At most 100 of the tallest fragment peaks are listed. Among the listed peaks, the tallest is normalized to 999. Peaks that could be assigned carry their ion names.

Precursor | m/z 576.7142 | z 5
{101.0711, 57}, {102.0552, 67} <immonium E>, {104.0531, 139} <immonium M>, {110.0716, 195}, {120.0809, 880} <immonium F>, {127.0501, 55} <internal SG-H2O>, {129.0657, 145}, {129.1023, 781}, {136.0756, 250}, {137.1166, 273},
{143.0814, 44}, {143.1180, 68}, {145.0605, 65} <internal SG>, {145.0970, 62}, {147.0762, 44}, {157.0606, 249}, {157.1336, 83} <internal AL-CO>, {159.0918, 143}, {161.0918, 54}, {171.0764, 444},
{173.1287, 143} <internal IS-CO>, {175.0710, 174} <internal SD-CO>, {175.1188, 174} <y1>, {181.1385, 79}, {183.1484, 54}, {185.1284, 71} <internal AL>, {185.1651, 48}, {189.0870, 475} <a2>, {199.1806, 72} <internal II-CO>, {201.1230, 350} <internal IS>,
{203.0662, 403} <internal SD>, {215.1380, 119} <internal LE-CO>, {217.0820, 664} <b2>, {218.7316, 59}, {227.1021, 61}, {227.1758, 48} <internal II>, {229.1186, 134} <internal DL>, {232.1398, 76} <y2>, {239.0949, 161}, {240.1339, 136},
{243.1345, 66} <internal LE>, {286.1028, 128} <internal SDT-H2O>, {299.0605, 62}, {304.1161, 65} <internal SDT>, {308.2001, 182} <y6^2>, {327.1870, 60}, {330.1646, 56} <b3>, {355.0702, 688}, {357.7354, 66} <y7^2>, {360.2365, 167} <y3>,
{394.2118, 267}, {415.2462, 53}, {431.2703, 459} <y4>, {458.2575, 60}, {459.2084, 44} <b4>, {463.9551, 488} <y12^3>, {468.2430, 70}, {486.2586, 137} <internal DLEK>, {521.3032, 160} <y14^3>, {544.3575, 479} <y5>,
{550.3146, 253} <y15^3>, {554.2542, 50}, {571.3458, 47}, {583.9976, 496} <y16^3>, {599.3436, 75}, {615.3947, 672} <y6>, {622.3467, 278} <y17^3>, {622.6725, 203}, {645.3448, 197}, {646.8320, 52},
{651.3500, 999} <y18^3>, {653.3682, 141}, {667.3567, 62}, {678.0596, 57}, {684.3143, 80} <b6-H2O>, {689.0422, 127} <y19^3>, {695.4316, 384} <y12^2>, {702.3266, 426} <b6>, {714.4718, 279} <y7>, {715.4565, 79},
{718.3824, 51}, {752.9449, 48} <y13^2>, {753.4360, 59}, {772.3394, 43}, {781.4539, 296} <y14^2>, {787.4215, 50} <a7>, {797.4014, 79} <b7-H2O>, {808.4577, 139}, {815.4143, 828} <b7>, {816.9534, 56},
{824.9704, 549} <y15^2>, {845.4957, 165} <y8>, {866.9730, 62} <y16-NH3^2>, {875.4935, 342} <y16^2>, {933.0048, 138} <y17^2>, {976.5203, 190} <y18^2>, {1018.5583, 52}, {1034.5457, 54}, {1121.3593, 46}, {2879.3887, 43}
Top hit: TDLEKDIISDTSGDFRKLMVALAKGR
Confidence in the match: near certain
Calculated mass: 2878.5222 Da | Intensity explained: 69% | Stretches of unproven order: T1-D2, K5-D6, F15-L18

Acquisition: The origin of the sample is Homo sapiens. Recorded for this sample: material: cell lysate; method: SILAC, Q Exactive; silac pair: MCF-10A vs MCF-7. Digestion enzyme: trypsin. Fragmentation used: HCD.